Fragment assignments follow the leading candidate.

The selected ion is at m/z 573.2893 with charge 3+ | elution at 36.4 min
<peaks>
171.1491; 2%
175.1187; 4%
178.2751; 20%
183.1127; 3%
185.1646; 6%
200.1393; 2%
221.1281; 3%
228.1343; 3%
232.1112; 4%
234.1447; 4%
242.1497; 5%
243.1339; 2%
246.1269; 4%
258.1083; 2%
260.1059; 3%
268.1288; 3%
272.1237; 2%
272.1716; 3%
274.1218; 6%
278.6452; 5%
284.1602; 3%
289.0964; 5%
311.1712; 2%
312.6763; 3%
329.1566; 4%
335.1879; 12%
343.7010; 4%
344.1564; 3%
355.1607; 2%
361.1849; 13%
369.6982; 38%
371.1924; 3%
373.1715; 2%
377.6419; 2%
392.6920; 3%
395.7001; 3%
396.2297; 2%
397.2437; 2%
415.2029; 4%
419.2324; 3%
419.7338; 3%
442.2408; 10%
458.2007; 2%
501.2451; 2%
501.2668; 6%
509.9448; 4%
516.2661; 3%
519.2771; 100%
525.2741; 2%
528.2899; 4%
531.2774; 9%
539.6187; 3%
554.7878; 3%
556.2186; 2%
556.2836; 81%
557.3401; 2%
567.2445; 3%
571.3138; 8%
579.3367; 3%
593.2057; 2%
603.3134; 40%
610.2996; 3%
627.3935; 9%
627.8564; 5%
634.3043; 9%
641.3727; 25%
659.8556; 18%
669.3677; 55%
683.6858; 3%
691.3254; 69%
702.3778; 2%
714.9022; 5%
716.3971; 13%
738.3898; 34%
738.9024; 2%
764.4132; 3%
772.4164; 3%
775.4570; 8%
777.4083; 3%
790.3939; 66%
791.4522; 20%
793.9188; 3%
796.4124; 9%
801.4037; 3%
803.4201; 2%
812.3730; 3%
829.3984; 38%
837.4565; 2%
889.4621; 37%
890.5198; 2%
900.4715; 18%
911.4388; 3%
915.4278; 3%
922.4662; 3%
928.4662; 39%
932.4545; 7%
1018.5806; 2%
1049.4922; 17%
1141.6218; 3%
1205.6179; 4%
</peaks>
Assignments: 200.1393 (int IN-CO), 228.1343 (int IN), 232.1112 (int C[+57.0215]V-CO), 234.1447 (y2), 246.1269 (int IC[+57.0215]-CO), 260.1059 (int C[+57.0215]V), 272.1237 (int VGD), 274.1218 (int IC[+57.0215]), 278.6452 (b5++), 329.1566 (b3), 371.1924 (int VVGD), 373.1715 (int PSTS), 395.7001 (y8++), 415.2029 (b7++), 442.2408 (b4), 501.2451 (int INIC[+57.0215]), 501.2668 (y5-H2O), 519.2771 (y5), 528.2899 (a5), 556.2836 (b5), 634.3043 (y6), 641.3727 (a6), 669.3677 (b6), 691.3254 (y7), 790.3939 (y8), 801.4037 (a7), 812.3730 (b7-NH3), 829.3984 (b7), 889.4621 (y9), 900.4715 (a8), 911.4388 (b8-NH3), 928.4662 (b8), 1049.4922 (y10)
Likeliest peptide: RGDINIC[+57.0215]VVGDPSTSK
ID confidence: 99%
Modifications: carbamidomethylation on C7
Monoisotopic mass: 1716.8465 Da
Precursor neutral mass: 1716.846 Da
Order not fixed by the main ion series: R1-D3, P12-T14, S15-K16

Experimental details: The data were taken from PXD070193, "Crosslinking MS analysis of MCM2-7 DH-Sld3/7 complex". organism=Saccharomyces cerevisiae. Crosslinking mass spectrometry was used to check the 3D organisation of the phosphorylated MCM2-7 double hexamer bound to Sld3-Sld7, especially the flexible Sld3/7 regions, in support of cryo-EM models. A single BS3-crosslinked preparation was digested and fractionated by size exclusion chromatography, and each fraction was analysed by LC-MS/MS, with some fractions injected twice. Experimental condition: run type: fraction series; material: purified MCM2-7 double hexamer-Sld3/Sld7 protein complex; treatment: BS3 crosslinking; dose: 5 mM BS3; extract: tryptic peptides, size exclusion enriched crosslinked peptides; fraction: SEC fraction 10. enzyme=trypsin. Instrument | Orbitrap Fusion Lumos.